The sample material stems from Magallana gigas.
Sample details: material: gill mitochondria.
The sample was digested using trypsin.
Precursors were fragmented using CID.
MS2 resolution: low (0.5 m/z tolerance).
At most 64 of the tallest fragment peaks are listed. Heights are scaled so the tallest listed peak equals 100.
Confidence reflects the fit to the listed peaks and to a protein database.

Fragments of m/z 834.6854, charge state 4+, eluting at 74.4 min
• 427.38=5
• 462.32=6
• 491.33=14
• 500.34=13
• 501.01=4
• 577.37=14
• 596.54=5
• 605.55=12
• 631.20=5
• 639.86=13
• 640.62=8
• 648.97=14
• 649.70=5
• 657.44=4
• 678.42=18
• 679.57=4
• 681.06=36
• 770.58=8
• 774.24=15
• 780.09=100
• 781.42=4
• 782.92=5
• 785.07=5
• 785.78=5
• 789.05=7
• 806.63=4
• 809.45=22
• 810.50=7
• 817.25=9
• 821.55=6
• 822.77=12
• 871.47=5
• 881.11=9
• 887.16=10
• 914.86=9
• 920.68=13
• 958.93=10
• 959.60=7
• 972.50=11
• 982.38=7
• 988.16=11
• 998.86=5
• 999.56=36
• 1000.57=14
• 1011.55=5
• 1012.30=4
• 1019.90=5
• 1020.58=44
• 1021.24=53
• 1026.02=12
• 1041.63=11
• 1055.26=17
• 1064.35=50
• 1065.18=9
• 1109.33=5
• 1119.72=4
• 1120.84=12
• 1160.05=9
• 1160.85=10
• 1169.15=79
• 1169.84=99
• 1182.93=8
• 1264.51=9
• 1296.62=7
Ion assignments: 462.32 (y4), 577.37 (y5 +D), 678.42 (y6 +T), 809.45 (y7 +M), 972.50 (y8 +Y), 1119.72 (y9 +F), 1020.58 (y17^2), 681.06 (y17^3), 1064.35 (y18^2 +S), 1120.84 (y19^2 +L), 1169.15 (y20^2 +P), 780.09 (y20^3), 822.77 (y21^3 +Q), 1041.63 (y27^3), 770.58 (b7), 871.47 (b8 +T), 999.56 (b9 +Q), 605.55 (b11^2 +PL), 1296.62 (b12 +S), 648.97 (b12^2), 1109.33 (b20^2), 1182.93 (b21^2 +F), 1264.51 (b22^2 +Y), 887.16 (b23^3 +M), 920.68 (b24^3 +T), 958.93 (b25^3 +D), 988.16 (b26^3 +S), 1011.55 (y17-H2O^2), 500.34 (b9^2 or a5), 679.57 (y6+i), 810.50 (y7+i), 1000.57 (b9+i)
Best candidate: TIKGQLETQPLSPPLQKLEDFYMTDSISR - 99%
Modifications: none | Molecular formula: C148H239N37O48S | Error: +0.2 ppm | Matched intensity: 62% | Backbone bonds with an ion: 14 of 28 | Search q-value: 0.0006 | Observed mass: 3334.712 Da | Residues the ladder does not order: T1-I2, K3-E7, P13-D20, I27-R29